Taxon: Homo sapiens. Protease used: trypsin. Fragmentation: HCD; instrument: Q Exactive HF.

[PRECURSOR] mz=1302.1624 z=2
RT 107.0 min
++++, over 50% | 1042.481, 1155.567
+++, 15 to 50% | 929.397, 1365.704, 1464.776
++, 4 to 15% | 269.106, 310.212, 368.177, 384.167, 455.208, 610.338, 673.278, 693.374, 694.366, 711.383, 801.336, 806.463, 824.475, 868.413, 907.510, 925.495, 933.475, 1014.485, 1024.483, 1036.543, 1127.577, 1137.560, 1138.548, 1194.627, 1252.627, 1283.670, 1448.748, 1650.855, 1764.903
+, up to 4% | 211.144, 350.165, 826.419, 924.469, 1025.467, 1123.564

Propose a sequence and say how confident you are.
HMVSSMQQILPIVWNTLTESAAF, secure

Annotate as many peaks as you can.
1448.748  y13
269.106  b2
368.177  b3
455.208  b4
673.278  b6
801.336  b7
929.397  b8
1042.481  b9
1155.567  b10
1252.627  b11
1365.704  b12
1464.776  b13
1650.855  b14
1764.903  b15
933.475  b16 2+
350.165  b3-H2O
1024.483  b9-H2O
1025.467  b9-NH3
1137.560  b10-H2O
1138.548  b10-NH3
924.469  b16-H2O 2+
1014.485  a9
1127.577  a10
211.144  internal LP
310.212  internal PIV
610.338  internal PIVWN
711.383  internal PIVWNT

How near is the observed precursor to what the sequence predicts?
The computed m/z is 1302.1535; the error is therefore +6.9 ppm.

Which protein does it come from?
Importin-9 (IPO9, Q96P70), residues 282 to 304.

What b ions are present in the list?
b2, b3, b4, b6, b7, b8, b9, b10, b11, b12, b13, b14, b15 and b16.

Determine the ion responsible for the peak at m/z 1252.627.
Identity of m/z 1252.627: b11 - the first 11 residues (HMVSSMQQILP), charge 1+.